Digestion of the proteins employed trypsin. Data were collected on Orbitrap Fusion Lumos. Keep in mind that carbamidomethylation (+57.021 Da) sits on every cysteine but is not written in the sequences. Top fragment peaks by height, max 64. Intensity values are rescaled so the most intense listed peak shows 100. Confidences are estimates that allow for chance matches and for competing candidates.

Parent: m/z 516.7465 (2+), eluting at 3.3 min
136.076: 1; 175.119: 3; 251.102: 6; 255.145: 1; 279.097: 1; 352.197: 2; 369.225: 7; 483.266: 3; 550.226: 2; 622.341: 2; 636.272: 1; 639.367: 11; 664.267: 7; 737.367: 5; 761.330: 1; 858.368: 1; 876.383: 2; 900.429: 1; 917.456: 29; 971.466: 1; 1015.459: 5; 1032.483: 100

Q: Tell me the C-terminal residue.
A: Arginine, symbol R.

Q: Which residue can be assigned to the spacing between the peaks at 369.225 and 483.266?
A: Measured gap 114.041 versus residue mass 114.043: a match to asparagine (N).

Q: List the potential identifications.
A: DYDRNPPR (0.99)

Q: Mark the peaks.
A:
Imm-Y	136.076
y1	175.119
a2	251.102
y2-NH3	255.145
b2	279.097
y3-NH3	352.197
y3	369.225
y4	483.266
b4	550.226
y5-NH3	622.341
a5	636.272
y5	639.367
b5	664.267
y6-NH3	737.367
b7	858.368
y7-NH3	900.429
y7	917.456
prec	1032.483

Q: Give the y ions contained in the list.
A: y1, y3, y4, y5 and y7.

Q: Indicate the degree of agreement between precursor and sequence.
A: The mass error is 0.0 ppm, as the calculated m/z is 516.7465.